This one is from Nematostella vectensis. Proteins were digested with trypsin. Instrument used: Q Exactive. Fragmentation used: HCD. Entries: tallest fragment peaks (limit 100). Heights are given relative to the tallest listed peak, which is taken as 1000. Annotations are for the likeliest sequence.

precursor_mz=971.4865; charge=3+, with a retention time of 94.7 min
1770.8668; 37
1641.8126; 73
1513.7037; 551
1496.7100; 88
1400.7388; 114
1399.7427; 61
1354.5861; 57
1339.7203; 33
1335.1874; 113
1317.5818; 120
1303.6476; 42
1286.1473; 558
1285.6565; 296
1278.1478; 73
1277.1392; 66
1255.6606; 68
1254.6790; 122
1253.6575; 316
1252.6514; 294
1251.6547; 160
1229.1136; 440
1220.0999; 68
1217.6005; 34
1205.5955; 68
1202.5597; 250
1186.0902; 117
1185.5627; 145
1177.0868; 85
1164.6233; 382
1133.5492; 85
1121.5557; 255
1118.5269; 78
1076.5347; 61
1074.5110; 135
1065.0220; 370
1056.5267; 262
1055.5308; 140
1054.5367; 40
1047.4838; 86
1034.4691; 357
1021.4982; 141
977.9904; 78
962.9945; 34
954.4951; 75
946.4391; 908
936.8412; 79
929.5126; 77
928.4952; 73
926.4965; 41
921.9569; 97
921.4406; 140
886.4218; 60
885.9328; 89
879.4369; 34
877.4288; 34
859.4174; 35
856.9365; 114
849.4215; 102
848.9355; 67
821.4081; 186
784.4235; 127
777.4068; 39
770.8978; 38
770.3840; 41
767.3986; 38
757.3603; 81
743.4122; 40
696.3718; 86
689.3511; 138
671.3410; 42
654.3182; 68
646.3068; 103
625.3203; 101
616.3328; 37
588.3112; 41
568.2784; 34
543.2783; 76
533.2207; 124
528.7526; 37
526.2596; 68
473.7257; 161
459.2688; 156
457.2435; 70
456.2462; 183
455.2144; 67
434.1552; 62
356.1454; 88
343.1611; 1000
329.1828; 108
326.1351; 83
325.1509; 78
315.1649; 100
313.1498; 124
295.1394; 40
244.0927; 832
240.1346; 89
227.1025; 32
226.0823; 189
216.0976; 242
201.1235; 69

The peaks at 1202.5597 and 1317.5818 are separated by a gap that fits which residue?
With a residue mass of 115.0269, aspartate (D) matches the gap of 115.0221.

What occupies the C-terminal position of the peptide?
Arginine, R.

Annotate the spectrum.
343.16 b3; 946.44 y8; 244.09 b2; 1286.15 y23++ isotope; 1513.70 y13; 1229.11 y22++; 1065.02 y19++; 1253.66 b12-H2O; 1285.66 y23++; 1121.56 y20++; 1202.56 y10; 216.10 a2; 226.08 b2-H2O; 821.41 y14++; 456.25 b4; 473.73 y8++; 459.27 y4; 1021.50 y18++; 921.44 y16++; 689.35 y6; 1074.51 y9; 784.42 b7; 1317.58 y11; 1335.19 y24++; 329.18 internal LSQ; 315.16 a3; 885.93 y15++; 1177.09 y21-NH3++; 326.14 b3-NH3; 757.36 y13++; 977.99 y17++; 325.15 b3-H2O; 543.28 b5; 1641.81 y14; 201.12 internal LS; 526.26 b5-NH3; 1220.10 y22-H2O++; 654.32 b6-NH3; 1277.14 y23-NH3++; 1399.74 b13; 671.34 b6; 588.31 y5; 1054.54 b10-NH3; 767.40 b7-NH3; 528.75 y9-H2O++; 1770.87 y15; 877.43 y15-NH3++; 568.28 internal PVDQQ

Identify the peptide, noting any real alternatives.
* NEVLSQLSSLAEKPVDQQPC(cam)TEGQVR (99%)

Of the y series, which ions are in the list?
y4, y5, y6, y8, y9, y10, y11, y13, y14, y15, y16, y17, y18, y19, y20, y22, y23 and y24.

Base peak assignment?
m/z 343.1611 represents b3, namely the first 3 residues (NEV), charge 1+.